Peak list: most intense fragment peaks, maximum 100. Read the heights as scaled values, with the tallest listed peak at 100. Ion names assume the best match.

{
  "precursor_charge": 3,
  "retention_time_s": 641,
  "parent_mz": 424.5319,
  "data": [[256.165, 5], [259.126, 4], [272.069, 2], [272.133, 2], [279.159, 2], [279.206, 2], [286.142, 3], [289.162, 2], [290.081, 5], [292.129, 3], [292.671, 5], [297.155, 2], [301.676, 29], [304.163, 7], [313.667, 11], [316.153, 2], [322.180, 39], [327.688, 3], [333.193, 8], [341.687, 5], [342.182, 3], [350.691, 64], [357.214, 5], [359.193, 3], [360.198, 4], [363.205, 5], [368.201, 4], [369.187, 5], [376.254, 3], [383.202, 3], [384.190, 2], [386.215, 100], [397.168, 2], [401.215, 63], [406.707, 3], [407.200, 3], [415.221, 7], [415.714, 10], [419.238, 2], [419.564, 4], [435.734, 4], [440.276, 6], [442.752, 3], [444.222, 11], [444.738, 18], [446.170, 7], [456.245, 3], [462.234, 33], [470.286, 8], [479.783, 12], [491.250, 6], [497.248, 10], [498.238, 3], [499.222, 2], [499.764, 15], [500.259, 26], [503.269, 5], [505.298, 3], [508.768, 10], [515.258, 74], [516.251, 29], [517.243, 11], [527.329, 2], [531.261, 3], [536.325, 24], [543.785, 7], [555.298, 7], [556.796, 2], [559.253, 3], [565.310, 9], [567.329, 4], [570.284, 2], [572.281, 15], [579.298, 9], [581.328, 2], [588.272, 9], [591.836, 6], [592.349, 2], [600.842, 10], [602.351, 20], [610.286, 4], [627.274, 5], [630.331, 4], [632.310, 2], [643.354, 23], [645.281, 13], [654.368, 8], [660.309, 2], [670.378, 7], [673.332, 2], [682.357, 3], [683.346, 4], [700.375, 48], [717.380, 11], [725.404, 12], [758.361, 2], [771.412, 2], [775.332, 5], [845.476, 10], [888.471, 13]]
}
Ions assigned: 289.162 is y2; 643.354 is y5; 322.180 is y5 2+; 700.375 is y6; 350.691 is y6 2+; 771.412 is y7; 272.133 is y2-NH3; 313.667 is y5-NH3 2+; 683.346 is y6-NH3; 341.687 is y6-H2O 2+
Interpretation: C(cam)PNEAGPKENR
Reliability: leaning
Competing matches: C(cam)PNEAGKPENR - doubtful
Probably co-isolated: AAIQYAVDHKR (3+, m/z 424.56): 256.165 is b3; 440.276 is y3; 555.298 is y4; 654.368 is y5; 725.404 is y6; 888.471 is y7

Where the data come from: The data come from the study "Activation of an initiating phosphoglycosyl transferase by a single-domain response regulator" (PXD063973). Organism of origin: Myxococcus xanthus DK 1622. The sample: strain: DK1622 background; material: cells. Protease for the digest: trypsin. The peptide ions were fragmented by HCD; the mass spectrometer was Orbitrap Exploris 480.